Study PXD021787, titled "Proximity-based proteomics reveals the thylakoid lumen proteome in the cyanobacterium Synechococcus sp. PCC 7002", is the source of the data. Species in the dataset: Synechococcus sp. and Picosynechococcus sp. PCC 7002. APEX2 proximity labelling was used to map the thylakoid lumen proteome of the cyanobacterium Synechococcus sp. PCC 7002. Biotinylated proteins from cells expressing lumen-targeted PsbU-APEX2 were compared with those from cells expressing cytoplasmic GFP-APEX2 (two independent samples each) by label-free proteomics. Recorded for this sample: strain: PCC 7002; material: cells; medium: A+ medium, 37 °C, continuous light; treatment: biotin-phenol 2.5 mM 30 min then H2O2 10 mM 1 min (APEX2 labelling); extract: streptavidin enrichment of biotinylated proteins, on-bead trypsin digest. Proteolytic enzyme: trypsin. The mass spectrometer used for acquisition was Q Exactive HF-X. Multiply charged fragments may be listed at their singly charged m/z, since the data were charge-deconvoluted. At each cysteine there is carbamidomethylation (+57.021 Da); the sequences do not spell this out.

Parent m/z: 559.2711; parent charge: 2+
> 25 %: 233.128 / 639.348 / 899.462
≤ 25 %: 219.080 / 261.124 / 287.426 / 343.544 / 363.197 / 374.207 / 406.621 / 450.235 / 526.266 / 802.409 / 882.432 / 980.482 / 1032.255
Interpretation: M(ox)APYIYTSR (very high, 99%)
PTMs: oxidation on M1 | Elemental formula: C50H76N12O15S | Theoretical neutral mass: 1116.5274 Da | Error: +0.2 ppm | Matched intensity: 90% | Bond coverage: 5 of 8 | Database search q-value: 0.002 | From protein: Small ribosomal subunit protein uS2 (rpsB, B1XQQ1) | Location: 27-35 | Order not fixed by the main ion series: M1-A2, T7-R9
Peak labels:
| m/z | ion |
|---|---|
| 219.08 | b2 |
| 233.13 | PY-CO internal |
| 261.12 | PY internal |
| 363.20 | y3 |
| 374.21 | PYI internal |
| 450.24 | y7^2 |
| 526.27 | y4 |
| 639.35 | y5 |
| 802.41 | y6 |
| 882.43 | y7-NH3 |
| 899.46 | y7 |